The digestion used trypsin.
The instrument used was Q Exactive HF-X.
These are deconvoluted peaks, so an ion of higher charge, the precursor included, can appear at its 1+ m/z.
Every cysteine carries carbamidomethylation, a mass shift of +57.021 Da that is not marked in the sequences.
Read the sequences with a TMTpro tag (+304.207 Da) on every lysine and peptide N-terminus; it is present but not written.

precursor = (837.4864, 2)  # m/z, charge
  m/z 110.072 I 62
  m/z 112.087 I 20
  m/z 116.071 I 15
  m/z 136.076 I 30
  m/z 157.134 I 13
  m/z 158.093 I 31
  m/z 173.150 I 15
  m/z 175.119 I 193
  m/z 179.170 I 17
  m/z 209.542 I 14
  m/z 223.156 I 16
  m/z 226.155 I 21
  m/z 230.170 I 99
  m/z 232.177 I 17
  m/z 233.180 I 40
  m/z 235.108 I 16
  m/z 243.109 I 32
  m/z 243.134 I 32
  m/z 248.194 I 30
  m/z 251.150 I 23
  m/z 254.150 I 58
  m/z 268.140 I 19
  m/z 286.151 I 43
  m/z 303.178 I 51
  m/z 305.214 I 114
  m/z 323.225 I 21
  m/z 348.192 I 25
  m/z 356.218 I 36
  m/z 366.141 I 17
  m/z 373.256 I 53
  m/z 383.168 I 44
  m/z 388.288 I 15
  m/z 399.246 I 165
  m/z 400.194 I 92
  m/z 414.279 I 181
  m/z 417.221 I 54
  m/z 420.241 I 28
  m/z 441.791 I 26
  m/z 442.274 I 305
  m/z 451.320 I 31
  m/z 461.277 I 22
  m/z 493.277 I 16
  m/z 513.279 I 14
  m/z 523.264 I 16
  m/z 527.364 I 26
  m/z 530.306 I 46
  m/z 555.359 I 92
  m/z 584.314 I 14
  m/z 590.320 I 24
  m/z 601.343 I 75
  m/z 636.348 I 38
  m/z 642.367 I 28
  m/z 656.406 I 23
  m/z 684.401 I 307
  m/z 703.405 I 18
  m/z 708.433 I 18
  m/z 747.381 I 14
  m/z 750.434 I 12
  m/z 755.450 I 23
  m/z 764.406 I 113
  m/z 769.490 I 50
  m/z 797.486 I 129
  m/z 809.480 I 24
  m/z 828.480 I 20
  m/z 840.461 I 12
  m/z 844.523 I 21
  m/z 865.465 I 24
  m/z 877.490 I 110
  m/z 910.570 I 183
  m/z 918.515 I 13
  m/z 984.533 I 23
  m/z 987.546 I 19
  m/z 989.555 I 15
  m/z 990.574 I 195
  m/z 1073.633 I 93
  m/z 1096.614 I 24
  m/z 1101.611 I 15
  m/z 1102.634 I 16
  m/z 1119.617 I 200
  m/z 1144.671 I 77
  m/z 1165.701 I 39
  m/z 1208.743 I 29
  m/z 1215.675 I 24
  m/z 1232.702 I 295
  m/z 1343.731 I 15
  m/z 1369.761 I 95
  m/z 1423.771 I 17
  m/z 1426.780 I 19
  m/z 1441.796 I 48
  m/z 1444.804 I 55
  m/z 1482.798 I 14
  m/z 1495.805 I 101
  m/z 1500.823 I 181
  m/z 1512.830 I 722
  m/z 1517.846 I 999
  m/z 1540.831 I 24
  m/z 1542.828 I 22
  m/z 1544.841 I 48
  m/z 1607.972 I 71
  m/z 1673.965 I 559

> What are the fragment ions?
175.119 y1 +R
303.178 y2 +Q
417.221 y3 +N
530.306 y4 +I
601.343 y5 +A
764.406 y6 +Y
877.490 y7 +I
990.574 y8 +I
1119.617 y9 +E
1232.702 y10 +L
442.274 b1 +H
555.359 b2 +L
684.401 b3 +E
797.486 b4 +I
910.570 b5 +I
1073.633 b6 +Y
1144.671 b7 +A
750.434 b10²⁺ +INQ
158.093 y1-NH3
286.151 y2-NH3
400.194 y3-NH3
513.279 y4-NH3
584.314 y5-NH3
747.381 y6-NH3
1101.611 y9-H2O
1215.675 y10-NH3
414.279 a1
527.364 a2
656.406 a3
769.490 a4
828.480 parent-H2O²⁺
1673.965 parent
235.108 int(YA)
243.109 int(NQ)
243.134 int(LE)
348.192 int(IYA)
356.218 int(LEI)
461.277 int(IIYA)
110.072 Imm-H
112.087 Imm-R-NH3
136.076 Imm-Y
305.214 tag ion

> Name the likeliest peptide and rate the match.
HLEIIYAINQR
How sure: 99%

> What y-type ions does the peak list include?
y1, y2, y3, y4, y5, y6, y7, y8, y9 and y10.